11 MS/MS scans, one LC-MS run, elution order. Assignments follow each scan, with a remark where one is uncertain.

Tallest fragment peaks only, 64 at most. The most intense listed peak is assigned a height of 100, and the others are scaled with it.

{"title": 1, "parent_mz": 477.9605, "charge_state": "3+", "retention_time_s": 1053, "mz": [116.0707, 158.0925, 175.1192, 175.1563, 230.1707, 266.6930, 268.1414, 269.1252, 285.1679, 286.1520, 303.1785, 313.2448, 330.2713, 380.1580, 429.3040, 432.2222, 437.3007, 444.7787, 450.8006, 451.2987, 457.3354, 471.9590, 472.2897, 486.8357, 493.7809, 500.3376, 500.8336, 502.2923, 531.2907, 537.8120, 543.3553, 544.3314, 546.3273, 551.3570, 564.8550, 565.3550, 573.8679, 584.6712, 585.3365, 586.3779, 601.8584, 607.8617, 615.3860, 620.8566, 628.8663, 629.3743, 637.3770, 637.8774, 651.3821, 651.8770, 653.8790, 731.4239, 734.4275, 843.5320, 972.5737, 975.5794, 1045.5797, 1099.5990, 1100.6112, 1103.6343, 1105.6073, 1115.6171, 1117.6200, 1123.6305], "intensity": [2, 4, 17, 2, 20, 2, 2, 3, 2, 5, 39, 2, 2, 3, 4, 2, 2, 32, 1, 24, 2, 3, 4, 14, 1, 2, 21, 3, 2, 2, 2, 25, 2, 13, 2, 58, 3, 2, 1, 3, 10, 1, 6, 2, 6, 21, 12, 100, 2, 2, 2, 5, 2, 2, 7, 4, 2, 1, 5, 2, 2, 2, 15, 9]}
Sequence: [TMT6plex]-KADK[TMT6plex]VEQR (low); alternatively K[TMT6plex]ADK[TMT6plex]VEQR (low)
Source protein: T-complex protein 1 subunit eta (CCT7, Q99832)
Protein positions: 145-152
Taxon: Homo sapiens
Fragment annotation for the first candidate: 158.0925 (y_1-NH3) | 175.1192 (y_1) | 230.1707 (intact tag) | 285.1679 (y_2-H2O) | 286.1520 (y_2-NH3) | 303.1785 (y_2) | 330.2713 (a_1) | 429.3040 (b_2) | 432.2222 (y_3) | 444.7787 (y_5^2+) | 451.2987 (b_4^2+) | 457.3354 (internal K[TMT6plex]V) | 471.9590 (prec-H2O^3+) | 472.2897 (prec-NH3^3+) | 493.7809 (y_6-NH3^2+) | 500.8336 (b_5^2+) | 502.2923 (y_6^2+) | 531.2907 (y_4) | 537.8120 (y_7^2+) | 544.3314 (b_3) | 565.3550 (b_6^2+) | 586.3779 (internal K[TMT6plex]VE)

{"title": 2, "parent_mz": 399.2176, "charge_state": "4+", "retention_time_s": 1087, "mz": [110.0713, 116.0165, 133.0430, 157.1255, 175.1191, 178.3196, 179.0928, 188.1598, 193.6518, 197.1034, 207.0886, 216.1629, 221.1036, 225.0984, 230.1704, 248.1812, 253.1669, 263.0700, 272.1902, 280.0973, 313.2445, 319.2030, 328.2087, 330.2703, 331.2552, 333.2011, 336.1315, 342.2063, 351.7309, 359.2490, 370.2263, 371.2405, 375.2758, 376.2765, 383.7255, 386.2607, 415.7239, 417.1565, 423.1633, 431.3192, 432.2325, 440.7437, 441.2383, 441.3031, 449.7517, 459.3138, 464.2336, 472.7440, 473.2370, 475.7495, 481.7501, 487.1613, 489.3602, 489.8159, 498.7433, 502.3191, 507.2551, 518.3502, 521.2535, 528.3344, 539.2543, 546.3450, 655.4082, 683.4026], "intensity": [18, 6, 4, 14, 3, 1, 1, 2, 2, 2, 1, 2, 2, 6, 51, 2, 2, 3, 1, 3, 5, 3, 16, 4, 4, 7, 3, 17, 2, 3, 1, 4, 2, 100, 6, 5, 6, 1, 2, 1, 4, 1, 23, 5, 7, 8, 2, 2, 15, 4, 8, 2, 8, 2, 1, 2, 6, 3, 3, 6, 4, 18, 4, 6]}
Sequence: K[TMT6plex]TSHM[Oxidation]DC[Carbamidomethyl]IK[TMT6plex] (low); alternatively [TMT6plex]-KTSHM[Oxidation]DC[Carbamidomethyl]IK[TMT6plex] (very low)
Source protein: Serotransferrin (TF, Q29443)
Protein positions: 60-68
Taxon: Bos taurus
Fragment annotation for the first candidate: 110.0713 (H immonium) | 133.0430 (C(cam) immonium) | 197.1034 (internal SH-CO) | 207.0886 (internal SH-H2O) | 225.0984 (internal SH) | 230.1704 (intact tag) | 263.0700 (internal M[Oxidation]D) | 330.2703 (a_1) | 333.2011 (b_4-H2O^2+) | 342.2063 (b_4^2+) | 359.2490 (y_1-NH3) | 376.2765 (y_1) | 415.7239 (b_5^2+) | 431.3192 (a_2) | 441.3031 (b_2-H2O) | 459.3138 (b_2) | 464.2336 (b_6-H2O^2+) | 473.2370 (b_6^2+) | 487.1613 (internal SHM[Oxidation]D) | 489.3602 (y_2) | 518.3502 (a_3) | 528.3344 (b_3-H2O) | 546.3450 (b_3) | 655.4082 (a_4) | 683.4026 (b_4)

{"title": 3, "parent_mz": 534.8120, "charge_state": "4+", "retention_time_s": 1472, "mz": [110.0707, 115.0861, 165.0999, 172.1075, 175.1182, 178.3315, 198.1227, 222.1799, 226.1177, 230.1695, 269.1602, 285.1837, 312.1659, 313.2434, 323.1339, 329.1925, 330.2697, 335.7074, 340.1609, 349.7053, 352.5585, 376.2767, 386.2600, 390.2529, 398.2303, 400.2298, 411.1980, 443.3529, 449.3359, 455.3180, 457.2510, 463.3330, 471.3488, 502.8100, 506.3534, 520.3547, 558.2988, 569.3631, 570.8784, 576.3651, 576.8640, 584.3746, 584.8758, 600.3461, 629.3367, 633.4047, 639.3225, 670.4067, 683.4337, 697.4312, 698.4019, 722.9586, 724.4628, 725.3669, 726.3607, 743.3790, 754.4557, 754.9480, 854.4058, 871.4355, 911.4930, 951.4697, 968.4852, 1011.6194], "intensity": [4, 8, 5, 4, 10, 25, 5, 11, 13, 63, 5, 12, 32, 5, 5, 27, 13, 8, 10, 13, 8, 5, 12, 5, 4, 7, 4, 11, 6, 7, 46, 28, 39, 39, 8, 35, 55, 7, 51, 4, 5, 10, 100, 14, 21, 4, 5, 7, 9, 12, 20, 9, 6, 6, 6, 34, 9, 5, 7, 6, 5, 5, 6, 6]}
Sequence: K[TMT6plex]LPK[TMT6plex]NEPQNATGAPGR (fairly high); alternatively [TMT6plex]-KLPK[TMT6plex]NEPQNATGAPGR (very low)
Source protein: Ras-related protein Rab-5C (RAB5C, P51148)
Protein positions: 181-196
Taxon: Homo sapiens
Fragment annotation for the first candidate: 165.0999 (y_3^2+) | 175.1182 (y_1) | 198.1227 (internal PQ-CO) | 226.1177 (internal PQ) | 230.1695 (intact tag) | 312.1659 (y_3-NH3) | 329.1925 (y_3) | 330.2697 (a_1) | 340.1609 (internal PQN) | 390.2529 (b_6^3+) | 400.2298 (y_4) | 411.1980 (internal PQNA) | 443.3529 (a_2) | 455.3180 (internal PK[TMT6plex]) | 457.2510 (y_5) | 463.3330 (b_4^2+) | 471.3488 (b_2) | 520.3547 (b_5^2+) | 558.2988 (y_6) | 569.3631 (internal PK[TMT6plex]N) | 576.3651 (b_6-NH3^2+) | 576.8640 (b_6-NH3^2+ isotope) | 584.8758 (b_6^2+) | 629.3367 (y_7) | 633.4047 (b_7^2+) | 697.4312 (b_8^2+) | 698.4019 (internal PK[TMT6plex]NE) | 725.3669 (y_8-H2O) | 743.3790 (y_8) | 754.4557 (b_9^2+) | 854.4058 (y_9-NH3) | 871.4355 (y_9) | 951.4697 (y_10-NH3) | 968.4852 (y_10)

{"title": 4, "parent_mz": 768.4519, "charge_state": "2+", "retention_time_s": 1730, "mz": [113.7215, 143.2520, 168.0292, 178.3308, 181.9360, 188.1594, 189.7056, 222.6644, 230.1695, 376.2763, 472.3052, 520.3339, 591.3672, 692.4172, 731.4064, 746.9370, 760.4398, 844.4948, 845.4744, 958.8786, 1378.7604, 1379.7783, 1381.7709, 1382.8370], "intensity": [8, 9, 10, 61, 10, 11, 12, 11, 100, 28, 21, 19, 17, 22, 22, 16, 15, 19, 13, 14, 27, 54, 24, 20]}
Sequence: K[TMT6plex]NMQLTAGSK[TMT6plex] (fairly high); alternatively [TMT6plex]-KNMQLTAGSK[TMT6plex] (very low)
Source protein: Pre-mRNA-splicing factor SPF27 (BCAS2, O75934)
Protein positions: 168-177
Taxon: Homo sapiens
Fragment annotation for the first candidate: 230.1695 (intact tag) | 376.2763 (y_1) | 472.3052 (b_2) | 520.3339 (y_3) | 591.3672 (y_4) | 692.4172 (y_5) | 731.4064 (b_4) | 844.4948 (b_5)

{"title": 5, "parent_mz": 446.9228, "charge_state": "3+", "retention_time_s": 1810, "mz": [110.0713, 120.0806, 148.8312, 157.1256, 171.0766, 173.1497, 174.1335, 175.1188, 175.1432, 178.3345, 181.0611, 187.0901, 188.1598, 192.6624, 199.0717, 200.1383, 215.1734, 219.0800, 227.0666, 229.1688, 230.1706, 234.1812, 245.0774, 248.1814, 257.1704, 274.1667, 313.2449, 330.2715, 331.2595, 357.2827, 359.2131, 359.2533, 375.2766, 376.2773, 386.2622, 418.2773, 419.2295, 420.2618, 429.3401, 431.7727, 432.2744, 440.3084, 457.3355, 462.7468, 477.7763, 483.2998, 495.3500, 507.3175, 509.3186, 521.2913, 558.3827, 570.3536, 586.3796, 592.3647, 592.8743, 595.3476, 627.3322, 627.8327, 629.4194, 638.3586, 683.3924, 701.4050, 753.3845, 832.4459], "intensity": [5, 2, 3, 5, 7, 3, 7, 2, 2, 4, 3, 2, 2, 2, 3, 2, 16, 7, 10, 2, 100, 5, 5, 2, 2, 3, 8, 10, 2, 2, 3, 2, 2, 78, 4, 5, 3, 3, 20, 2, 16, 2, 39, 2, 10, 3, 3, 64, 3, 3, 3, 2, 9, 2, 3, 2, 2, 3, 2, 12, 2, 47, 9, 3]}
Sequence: K[TMT6plex]VEDMMK[TMT6plex] (low); alternatively [TMT6plex]-KVEDMMK[TMT6plex] (very low)
Fragment annotation for the first candidate: 227.0666 (internal ED-H2O) | 229.1688 (b_2^2+) | 230.1706 (intact tag) | 245.0774 (internal ED) | 330.2715 (a_1) | 359.2533 (y_1-NH3) | 376.2773 (y_1) | 429.3401 (a_2) | 440.3084 (b_2-NH3) | 457.3355 (b_2) | 507.3175 (y_2) | 558.3827 (a_3) | 586.3796 (b_3) | 638.3586 (y_3) | 683.3924 (b_4-H2O) | 701.4050 (b_4) | 753.3845 (y_4) | 832.4459 (b_5)

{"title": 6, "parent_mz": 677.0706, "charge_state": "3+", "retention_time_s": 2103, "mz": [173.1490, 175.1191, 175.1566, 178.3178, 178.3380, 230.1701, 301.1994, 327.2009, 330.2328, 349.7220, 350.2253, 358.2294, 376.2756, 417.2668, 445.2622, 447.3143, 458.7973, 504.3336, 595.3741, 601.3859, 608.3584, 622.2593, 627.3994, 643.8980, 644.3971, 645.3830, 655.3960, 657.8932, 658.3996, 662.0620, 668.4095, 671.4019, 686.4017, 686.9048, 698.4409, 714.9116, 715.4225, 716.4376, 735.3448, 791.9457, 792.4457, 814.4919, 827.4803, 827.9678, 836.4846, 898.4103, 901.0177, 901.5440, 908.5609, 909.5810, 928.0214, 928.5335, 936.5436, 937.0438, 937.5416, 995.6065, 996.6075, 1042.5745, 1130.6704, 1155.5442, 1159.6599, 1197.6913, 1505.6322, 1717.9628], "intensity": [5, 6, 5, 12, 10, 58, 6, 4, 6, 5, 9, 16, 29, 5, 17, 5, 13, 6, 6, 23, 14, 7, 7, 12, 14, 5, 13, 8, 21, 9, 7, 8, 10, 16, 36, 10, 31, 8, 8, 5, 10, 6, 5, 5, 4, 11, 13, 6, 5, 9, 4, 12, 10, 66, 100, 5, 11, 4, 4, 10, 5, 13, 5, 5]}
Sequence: [TMT6plex]-K[Lactyl]K[TMT6plex]EAGGGGVGGPGAK[TMT6plex] (medium)
Fragment annotation: 230.1701 (intact tag) | 301.1994 (y_4^2+) | 376.2756 (y_1) | 447.3143 (y_2) | 458.7973 (b_3^2+) | 504.3336 (y_3) | 601.3859 (y_4) | 608.3584 (b_8^2+) | 657.8932 (b_9^2+) | 658.3996 (y_5) | 671.4019 (prec-NH3^3+) | 686.4017 (b_10^2+) | 686.9048 (b_10^2+ isotope) | 714.9116 (b_11^2+) | 715.4225 (y_6) | 791.9457 (b_13^2+) | 814.4919 (y_7) | 827.4803 (b_14^2+) | 928.5335 (y_9) | 1042.5745 (y_11) | 1197.6913 (b_8-H2O)

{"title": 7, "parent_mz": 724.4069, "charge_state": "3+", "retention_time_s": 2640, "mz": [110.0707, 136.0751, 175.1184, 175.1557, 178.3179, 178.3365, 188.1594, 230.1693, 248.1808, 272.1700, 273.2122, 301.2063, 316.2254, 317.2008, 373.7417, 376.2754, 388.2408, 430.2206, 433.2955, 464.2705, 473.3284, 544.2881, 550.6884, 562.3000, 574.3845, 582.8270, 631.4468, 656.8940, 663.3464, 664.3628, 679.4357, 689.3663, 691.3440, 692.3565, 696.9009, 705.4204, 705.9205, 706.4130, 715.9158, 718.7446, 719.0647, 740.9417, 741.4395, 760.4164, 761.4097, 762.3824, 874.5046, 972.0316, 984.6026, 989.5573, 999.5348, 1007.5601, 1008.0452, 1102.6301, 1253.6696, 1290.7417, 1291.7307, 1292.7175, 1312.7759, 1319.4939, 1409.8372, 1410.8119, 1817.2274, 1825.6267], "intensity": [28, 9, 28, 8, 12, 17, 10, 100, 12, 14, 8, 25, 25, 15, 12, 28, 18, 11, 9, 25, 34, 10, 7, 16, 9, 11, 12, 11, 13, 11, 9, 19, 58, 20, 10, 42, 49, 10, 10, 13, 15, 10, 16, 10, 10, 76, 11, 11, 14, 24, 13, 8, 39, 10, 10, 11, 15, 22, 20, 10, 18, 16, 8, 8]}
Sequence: [TMT6plex]-SASSEAPPLINEDVK[TMT6plex]R (high)
Source protein: Dolichyl-diphosphooligosaccharide--protein glycosyltransferase subunit 1 (RPN1, P04843)
Protein positions: 23-38
Taxon: Homo sapiens
Fragment annotation: 175.1184 (y_1) | 230.1693 (intact tag) | 316.2254 (y_3^2+) | 317.2008 (b_1) | 373.7417 (y_4^2+) | 388.2408 (b_2) | 544.2881 (b_4-H2O) | 562.3000 (b_4) | 631.4468 (y_3) | 656.8940 (y_9^2+) | 663.3464 (a_5) | 664.3628 (internal PPLINE) | 691.3440 (b_5) | 696.9009 (y_10-NH3^2+) | 705.4204 (y_10^2+) | 705.9205 (y_10^2+ isotope) | 718.7446 (prec-NH3^3+) | 740.9417 (y_11^2+) | 741.4395 (y_11^2+ isotope) | 762.3824 (b_6) | 989.5573 (y_6) | 1102.6301 (y_7) | 1312.7759 (y_9) | 1409.8372 (y_10)

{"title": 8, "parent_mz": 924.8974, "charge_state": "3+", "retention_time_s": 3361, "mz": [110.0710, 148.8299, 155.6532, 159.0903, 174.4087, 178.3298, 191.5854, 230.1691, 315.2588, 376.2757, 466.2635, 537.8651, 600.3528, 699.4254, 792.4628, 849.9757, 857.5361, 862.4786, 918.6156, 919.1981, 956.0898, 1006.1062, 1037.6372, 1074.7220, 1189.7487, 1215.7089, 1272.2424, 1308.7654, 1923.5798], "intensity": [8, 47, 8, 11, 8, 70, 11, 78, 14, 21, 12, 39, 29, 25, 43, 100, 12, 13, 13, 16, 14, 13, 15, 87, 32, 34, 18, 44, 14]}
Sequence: [TMT6plex]-IGAEVYHNLK[TMT6plex]N[Deamidated]VIK[TMT6plex]EK[TMT6plex] (fairly high)
Source protein: Alpha-enolase (ENO1, P06733)
Protein positions: 184-199
Taxon: Homo sapiens
Fragment annotation: 110.0710 (H immonium) | 230.1691 (intact tag) | 315.2588 (a_1) | 376.2757 (y_1) | 537.8651 (y_5^2+) | 600.3528 (b_4) | 699.4254 (b_5) | 792.4628 (b_10^2+) | 849.9757 (b_11^2+) | 862.4786 (b_6) | 956.0898 (y_10^2+) | 1037.6372 (y_11^2+) | 1074.7220 (y_5) | 1189.7487 (y_6) | 1215.7089 (y_15^2+)

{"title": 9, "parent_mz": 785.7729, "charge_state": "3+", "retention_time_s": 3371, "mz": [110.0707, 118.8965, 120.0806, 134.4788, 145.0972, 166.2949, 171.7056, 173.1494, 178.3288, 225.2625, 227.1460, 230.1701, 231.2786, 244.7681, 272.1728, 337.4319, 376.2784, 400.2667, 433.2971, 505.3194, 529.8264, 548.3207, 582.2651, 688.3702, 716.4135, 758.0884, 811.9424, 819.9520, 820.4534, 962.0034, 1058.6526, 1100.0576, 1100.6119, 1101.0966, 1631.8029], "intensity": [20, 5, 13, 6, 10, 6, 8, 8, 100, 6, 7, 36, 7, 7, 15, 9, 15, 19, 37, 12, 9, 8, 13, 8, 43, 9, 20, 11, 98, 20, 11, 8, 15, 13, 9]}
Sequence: [TMT6plex]-K[TMT6plex]LWGDRYFDPAN[Deamidated]GK[TMT6plex] (fairly high)
Source protein: Elongation factor 2 (EEF2, P13639)
Protein positions: 259-272
Taxon: Homo sapiens
Fragment annotation: 120.0806 (F immonium) | 230.1701 (intact tag) | 376.2784 (y_1) | 433.2971 (y_2) | 529.8264 (b_5^2+) | 548.3207 (y_3) | 582.2651 (internal DRYF) | 716.4135 (y_5) | 811.9424 (b_9-NH3^2+) | 820.4534 (b_9^2+) | 962.0034 (b_12^2+) | 1058.6526 (b_5)

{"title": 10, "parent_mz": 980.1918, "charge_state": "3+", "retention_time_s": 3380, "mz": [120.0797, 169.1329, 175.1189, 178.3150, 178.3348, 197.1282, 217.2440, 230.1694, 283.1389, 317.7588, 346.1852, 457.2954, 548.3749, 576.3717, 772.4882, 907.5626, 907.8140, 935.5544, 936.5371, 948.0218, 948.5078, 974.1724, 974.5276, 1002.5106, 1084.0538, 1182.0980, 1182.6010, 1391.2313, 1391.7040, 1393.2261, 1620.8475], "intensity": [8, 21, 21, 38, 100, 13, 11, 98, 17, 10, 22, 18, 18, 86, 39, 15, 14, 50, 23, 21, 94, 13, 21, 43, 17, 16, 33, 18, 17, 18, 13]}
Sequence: FAK[TMT6plex]PVYPGQTLQTEMWK[TMT6plex]EGNR (fairly high)
Source protein: Peroxisomal multifunctional enzyme type 2 (HSD17B4, P51659)
Protein positions: 563-583
Taxon: Homo sapiens
Fragment annotation: 120.0797 (F immonium) | 175.1189 (y_1) | 230.1694 (intact tag) | 283.1389 (internal PGQ) | 346.1852 (y_3) | 548.3749 (a_3) | 576.3717 (b_3) | 772.4882 (b_5) | 907.5626 (a_6) | 935.5544 (b_6) | 974.1724 (prec-H2O^3+) | 974.5276 (prec-NH3^3+) | 1002.5106 (y_15^2+) | 1084.0538 (y_16^2+) | 1182.0980 (y_18^2+) | 1182.6010 (y_18^2+ isotope) | 1620.8475 (y_11)

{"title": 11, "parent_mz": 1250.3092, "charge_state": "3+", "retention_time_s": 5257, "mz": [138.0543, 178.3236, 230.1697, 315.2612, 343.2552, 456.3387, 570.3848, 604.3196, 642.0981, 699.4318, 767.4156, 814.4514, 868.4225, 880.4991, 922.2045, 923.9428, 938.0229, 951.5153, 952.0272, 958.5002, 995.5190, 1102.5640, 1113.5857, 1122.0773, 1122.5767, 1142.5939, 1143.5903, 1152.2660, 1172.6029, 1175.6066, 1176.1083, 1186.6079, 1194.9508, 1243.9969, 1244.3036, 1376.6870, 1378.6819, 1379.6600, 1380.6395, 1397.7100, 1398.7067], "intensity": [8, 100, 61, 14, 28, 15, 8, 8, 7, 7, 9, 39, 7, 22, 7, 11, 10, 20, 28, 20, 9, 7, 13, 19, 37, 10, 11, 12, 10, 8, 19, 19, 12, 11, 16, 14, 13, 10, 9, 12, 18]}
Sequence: [TMT6plex]-ILNEDGSPNLDFK[TMT6plex]PEDQPHFDIK[TMT6plex]DEF picked at isotope +2 (low); alternatively [TMT6plex]-ILNEDGSPNLDFK[TMT6plex]PEDQ[Deamidated]PHFDIK[TMT6plex]DEF picked at isotope +1 (very low)
Source protein: Neudesin (NENF, Q9UMX5)
Protein positions: 147-172
Taxon: Homo sapiens
Fragment annotation for the first candidate: 230.1697 (intact tag) | 315.2612 (a_1) | 343.2552 (b_1) | 456.3387 (b_2) | 570.3848 (b_3) | 699.4318 (b_4) | 767.4156 (y_4) | 814.4514 (b_5) | 880.4991 (y_5) | 951.5153 (b_13^2+) | 958.5002 (b_7) | 995.5190 (y_6) | 1113.5857 (b_16-NH3^2+) | 1122.0773 (b_16^2+) | 1122.5767 (b_16^2+ isotope) | 1142.5939 (y_7) | 1143.5903 (y_7 isotope) | 1175.6066 (y_15^2+) | 1176.1083 (y_15^2+ isotope) | 1376.6870 (y_9) | 1397.7100 (b_11) | 1398.7067 (b_11 isotope)

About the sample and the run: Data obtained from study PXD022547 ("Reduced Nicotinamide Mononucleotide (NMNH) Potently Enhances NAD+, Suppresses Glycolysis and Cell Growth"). Sample species: Homo sapiens. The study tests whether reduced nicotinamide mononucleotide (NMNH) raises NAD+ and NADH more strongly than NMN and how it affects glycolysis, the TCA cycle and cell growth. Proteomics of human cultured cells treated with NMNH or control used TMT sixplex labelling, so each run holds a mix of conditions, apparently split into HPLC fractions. Conditions of this sample: material: cultured cells. Peptides were produced with trypsin as the protease. Peptides were fragmented with HCD and the spectra were recorded on Orbitrap Fusion Lumos.